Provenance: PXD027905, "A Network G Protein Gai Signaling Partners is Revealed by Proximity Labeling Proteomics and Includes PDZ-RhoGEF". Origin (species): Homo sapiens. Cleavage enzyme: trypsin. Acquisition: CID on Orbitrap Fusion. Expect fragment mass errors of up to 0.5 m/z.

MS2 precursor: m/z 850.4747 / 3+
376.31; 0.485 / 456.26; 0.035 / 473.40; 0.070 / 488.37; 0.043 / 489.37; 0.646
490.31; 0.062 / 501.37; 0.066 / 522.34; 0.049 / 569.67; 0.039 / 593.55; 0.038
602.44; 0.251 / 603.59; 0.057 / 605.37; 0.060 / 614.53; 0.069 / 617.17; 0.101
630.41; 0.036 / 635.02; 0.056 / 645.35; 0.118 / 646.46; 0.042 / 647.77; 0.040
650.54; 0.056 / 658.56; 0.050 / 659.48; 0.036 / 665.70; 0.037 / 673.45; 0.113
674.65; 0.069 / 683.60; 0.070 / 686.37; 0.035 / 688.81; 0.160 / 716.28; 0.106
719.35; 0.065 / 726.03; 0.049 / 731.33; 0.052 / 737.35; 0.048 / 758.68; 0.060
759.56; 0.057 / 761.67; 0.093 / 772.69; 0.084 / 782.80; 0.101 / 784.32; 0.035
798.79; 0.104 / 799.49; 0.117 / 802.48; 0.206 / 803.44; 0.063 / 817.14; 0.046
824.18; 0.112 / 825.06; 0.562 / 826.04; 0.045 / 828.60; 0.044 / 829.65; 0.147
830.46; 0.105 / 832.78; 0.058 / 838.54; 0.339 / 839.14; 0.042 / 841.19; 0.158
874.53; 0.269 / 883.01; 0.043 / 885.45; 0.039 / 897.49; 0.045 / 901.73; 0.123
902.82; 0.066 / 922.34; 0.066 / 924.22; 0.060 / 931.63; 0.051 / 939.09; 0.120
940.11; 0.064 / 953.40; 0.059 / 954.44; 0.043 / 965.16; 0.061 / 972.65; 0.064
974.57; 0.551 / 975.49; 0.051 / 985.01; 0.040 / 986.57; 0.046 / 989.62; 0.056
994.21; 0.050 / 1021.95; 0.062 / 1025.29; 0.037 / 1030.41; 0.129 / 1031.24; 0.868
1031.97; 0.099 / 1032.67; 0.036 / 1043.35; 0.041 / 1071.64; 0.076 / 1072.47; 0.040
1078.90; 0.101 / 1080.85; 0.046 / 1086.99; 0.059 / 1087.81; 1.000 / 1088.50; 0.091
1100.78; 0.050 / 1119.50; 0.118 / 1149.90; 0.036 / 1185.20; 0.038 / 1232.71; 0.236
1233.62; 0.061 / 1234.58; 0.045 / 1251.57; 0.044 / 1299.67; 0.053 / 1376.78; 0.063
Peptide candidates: {"(tmt)-TALMLAC(cam)EIGSSNAVEALIK(tmt)": 0.99}
Mods: a TMT 6/10/11-plex tag on the N-terminus, carbamidomethylation on C7 and a TMT 6/10/11-plex tag on K20; Elemental formula: C105[13C]8H195N25[15N]2O34S2; Calculated monoisotopic mass: 2548.4010 Da; Share of listed intensity explained: 56%; Backbone bonds with an ion: 11 of 19; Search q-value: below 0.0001; Protein match: Ankycorbin (RAI14, Q9P0K7); Protein positions: 187-206; Measured neutral mass: 2548.402 Da; Order not fixed by the main ion series: T1-E8, S12-N13
Labelled peaks: y1 (376.31) | y2 (489.37) | y2 iso1 (490.31) | y3 (602.44) | y3 iso1 (603.59) | b10++ (645.35) | y4 (673.45) | b11++ (688.81) | y12++ (716.28) | y5 (802.48) | y5 iso1 (803.44) | b14++ (825.06) | b15++ (874.53) | y6 (901.73) | y6 iso1 (902.82) | b16++ (939.09) | y7 (972.65) | b17++ (974.57) | b18++ (1031.24) | b19++ (1087.81) | b8 (1119.50) | b9 (1232.71) | b9 iso1 (1233.62) | b11 (1376.78)